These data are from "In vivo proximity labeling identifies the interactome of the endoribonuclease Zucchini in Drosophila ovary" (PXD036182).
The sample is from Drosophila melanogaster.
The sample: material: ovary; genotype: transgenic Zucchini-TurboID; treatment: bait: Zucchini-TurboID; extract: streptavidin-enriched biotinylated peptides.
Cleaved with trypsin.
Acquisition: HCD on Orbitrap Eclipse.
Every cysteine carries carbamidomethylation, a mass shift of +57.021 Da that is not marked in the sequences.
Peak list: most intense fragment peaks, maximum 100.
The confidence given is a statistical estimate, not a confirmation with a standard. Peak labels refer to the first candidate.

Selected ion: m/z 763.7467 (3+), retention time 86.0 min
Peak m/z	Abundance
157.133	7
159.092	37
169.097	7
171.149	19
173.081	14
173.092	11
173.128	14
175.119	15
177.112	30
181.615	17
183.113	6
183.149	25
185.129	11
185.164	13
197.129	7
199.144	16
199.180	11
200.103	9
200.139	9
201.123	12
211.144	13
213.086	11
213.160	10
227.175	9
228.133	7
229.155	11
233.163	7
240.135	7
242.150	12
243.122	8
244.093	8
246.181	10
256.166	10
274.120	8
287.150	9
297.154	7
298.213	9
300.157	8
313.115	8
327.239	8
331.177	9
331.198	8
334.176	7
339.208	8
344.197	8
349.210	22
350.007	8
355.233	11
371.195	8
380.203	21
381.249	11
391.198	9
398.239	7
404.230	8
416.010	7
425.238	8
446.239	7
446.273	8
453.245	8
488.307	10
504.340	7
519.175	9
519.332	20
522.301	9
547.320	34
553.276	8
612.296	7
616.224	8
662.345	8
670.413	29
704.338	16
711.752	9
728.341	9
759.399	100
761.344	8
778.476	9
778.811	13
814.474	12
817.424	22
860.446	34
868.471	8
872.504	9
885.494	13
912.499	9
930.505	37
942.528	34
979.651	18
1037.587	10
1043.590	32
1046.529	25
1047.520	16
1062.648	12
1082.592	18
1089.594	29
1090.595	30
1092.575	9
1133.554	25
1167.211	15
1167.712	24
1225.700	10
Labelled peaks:
759.399  y7+
930.505  b8+
159.092  immonium W
547.320  y5+
860.446  y8+
1043.590  b9+
1133.554  y10+
183.149  a2+
1046.529  y9+
817.424  b7+
380.203  y7++
704.338  internal PLGYSW
175.119  y1+
211.144  b2+
381.249  b4+
1225.700  b11-H2O+
912.499  b8-H2O+
662.345  y6+
371.195  y7-H2O++
446.273  y4+
334.176  internal LGY
Candidate sequences:
- IPLGYSWLLISWTPDTASIR | near certain, 99%
Elemental formula: C109H165N25O29; Theoretical neutral mass: 2288.2205 Da; Error: -1.0 ppm; Bonds covered: 13 of 19; Protein: Twinfilin (twf, Q9VFM9); Protein positions: 77-96; Measured neutral mass: 2288.218 Da; Residues whose order the peaks leave open: I1-P2, L3-G4, Y5-W7, A17-I19